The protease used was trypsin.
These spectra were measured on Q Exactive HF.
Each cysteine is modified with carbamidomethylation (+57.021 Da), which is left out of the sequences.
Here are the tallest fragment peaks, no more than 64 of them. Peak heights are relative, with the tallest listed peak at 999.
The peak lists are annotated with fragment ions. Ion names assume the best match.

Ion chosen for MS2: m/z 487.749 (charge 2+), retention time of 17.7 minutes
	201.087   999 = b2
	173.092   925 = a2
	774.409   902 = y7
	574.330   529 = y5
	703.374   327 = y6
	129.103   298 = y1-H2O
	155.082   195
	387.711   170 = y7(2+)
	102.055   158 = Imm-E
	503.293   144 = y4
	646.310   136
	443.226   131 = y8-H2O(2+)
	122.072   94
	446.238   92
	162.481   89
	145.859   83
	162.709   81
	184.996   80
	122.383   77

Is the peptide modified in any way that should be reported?
Modifications to report: none.

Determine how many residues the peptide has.
9 residues in total.

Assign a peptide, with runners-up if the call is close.
1. AEAEAAREK | firm, 99%

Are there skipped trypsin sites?
1, located after R7.

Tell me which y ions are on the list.
y4, y5, y6 and y7.

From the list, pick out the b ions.
b2.